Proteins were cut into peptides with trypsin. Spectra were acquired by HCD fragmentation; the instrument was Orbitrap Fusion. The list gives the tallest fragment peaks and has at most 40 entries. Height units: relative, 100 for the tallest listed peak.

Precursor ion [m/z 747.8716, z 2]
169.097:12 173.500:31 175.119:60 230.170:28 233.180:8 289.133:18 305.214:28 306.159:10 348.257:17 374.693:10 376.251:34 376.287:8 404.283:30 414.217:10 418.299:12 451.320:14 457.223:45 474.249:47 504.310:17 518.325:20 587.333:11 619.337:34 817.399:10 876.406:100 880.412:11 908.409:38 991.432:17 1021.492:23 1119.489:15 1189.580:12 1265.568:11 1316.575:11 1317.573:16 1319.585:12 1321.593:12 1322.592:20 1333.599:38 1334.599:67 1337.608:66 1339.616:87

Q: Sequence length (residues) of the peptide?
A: The peptide has 10 residues.

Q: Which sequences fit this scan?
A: (+304.21)-AQDEC(+57.02)LPAMR
ID confidence: 99%

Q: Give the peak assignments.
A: 175.119 is y(1), 306.159 is y(2), 474.249 is y(4), 587.333 is y(5), 876.406 is y(7), 991.432 is y(8), 1119.489 is y(9), 376.251 is b(1), 504.310 is b(2), 619.337 is b(3), 908.409 is b(5), 1021.492 is b(6), 1189.580 is b(8), 289.133 is y(2)-NH3, 457.223 is y(4)-NH3, 348.257 is a(1), 880.412 is a(5), 169.097 is int. PA, 305.214 is intact tag

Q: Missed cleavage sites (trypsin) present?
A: None were missed.

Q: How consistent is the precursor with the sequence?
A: Computed m/z 747.8718, giving -0.3 ppm error.

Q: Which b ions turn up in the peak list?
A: b1, b2, b3, b5, b6 and b8.